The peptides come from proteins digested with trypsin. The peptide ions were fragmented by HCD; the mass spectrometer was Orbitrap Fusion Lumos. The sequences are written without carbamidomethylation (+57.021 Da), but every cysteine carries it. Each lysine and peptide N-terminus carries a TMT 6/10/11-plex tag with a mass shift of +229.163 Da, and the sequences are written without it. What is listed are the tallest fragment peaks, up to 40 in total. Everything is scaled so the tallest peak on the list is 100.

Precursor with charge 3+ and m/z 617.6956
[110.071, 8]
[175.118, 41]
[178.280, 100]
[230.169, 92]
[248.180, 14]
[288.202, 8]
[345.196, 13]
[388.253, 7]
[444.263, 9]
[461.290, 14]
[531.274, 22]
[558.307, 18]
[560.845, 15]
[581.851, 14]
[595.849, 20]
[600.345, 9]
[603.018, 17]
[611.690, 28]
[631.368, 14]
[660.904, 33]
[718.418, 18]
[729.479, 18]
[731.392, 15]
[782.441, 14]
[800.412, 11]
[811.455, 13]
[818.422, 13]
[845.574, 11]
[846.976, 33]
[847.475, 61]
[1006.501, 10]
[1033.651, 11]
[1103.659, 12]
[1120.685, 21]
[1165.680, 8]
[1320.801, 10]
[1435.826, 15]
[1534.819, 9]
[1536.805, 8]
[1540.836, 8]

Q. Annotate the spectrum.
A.
  175.118 y1
  230.169 tag ion
  288.202 y2
  388.253 a1
  531.274 b2
  560.845 y8^2
  611.690 p-H2O^3
  660.904 y10^2
  718.418 y11^2
  729.479 y4-NH3
  731.392 b4
  782.441 b10^2
  800.412 b5-H2O
  818.422 b5
  845.574 y5
  1006.501 b7
  1033.651 y7
  1103.659 y8-NH3
  1120.685 y8
  1320.801 y10
  1435.826 y11

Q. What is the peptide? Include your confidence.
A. WDSLSSTVTKLR (prob. 0.99)

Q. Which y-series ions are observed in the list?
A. y1, y2, y5, y7, y8, y10 and y11.

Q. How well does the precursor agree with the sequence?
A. The calculated value is m/z 617.6962, and the resulting error is -1.0 ppm.